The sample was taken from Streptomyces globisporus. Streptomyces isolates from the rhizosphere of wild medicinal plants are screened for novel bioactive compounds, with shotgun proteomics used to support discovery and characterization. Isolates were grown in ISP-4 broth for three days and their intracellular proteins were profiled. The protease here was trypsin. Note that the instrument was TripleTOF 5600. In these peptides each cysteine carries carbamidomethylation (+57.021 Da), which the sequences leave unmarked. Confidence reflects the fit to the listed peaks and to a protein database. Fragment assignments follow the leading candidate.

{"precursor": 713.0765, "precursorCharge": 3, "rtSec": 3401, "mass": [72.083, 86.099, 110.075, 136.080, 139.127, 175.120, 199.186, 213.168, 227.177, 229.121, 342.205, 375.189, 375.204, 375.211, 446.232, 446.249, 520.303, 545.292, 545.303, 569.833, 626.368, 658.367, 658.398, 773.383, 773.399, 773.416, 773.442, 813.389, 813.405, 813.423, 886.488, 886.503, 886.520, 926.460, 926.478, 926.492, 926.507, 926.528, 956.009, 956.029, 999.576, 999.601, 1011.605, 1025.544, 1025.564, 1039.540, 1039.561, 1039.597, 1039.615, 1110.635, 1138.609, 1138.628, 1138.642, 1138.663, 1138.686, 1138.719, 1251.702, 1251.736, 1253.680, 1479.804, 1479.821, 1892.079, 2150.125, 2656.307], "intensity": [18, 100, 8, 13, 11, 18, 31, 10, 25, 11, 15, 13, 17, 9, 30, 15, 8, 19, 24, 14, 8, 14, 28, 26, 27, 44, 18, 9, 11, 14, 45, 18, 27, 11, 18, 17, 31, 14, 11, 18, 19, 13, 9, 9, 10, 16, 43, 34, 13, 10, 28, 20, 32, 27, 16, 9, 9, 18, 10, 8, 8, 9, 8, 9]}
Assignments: 175.120 is y1 +R, 375.204 is y3 +AE, 446.232 is y4 +A, 545.303 is y5 +V, 658.398 is y6 +L, 773.416 is y7 +D, 886.503 is y8 +L, 999.576 is y9 +L, 956.029 is y17++, 227.177 is b2 +II, 813.405 is b7, 926.492 is b8 +L, 1039.561 is b9 +L, 520.303 is b9++, 1138.642 is b10 +V, 569.833 is b10++, 1251.736 is b11 +L, 626.368 is b11++, 1479.821 is b13 +LD, 72.083 is imm V, 86.099 is imm L/I
Sequences that fit:
  IIEDDRALLVLLDLVAAER: confident
Elemental formula: C95H165N25O30
Theoretical neutral mass: 2136.2154 Da
Intensity explained: 43%
Bond coverage: 12 of 18
Observed mass: 2136.208 Da
Stretches of unproven order: E3-A7, A17-E18